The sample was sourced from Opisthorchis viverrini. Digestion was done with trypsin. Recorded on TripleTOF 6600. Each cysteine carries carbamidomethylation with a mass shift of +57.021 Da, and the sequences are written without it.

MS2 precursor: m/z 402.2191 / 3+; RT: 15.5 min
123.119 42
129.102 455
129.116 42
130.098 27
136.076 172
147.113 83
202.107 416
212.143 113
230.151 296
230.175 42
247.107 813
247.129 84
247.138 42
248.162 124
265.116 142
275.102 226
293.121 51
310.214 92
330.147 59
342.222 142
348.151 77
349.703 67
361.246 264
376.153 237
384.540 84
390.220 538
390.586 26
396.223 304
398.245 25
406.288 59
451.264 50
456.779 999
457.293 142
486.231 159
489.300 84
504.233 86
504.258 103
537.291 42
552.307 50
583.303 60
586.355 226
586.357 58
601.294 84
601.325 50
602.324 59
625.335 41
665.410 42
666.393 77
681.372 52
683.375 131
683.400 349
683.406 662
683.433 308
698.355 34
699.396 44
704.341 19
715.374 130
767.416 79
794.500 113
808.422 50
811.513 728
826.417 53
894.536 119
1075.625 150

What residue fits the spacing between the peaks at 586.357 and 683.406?
Subtraction gives 97.049, which matches the residue mass of proline (P) (97.053).

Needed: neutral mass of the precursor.
The expression (m/z − 1.00728) × 3 evaluates to 1203.635 Da.

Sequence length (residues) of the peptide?
The peptide has 10 residues.

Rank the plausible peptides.
EYTKPPQLTK
Assignment confidence: good, 90%

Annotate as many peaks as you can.
456.779  y8^2
811.513  y7
683.406  y6
129.102  y1-H2O
396.223  p-H2O^3
230.151  y2-H2O
361.246  y3
376.153  b3-H2O
275.102  b2-H2O
136.076  Y immonium
1075.625  y9
265.116  a2
248.162  y2
894.536  y8-H2O
489.300  y4
601.294  b5-H2O
147.113  y1
666.393  y6-NH3
586.357  y5
826.417  b7-H2O
451.264  internal KPPQ
665.410  y6-H2O
698.355  b6-H2O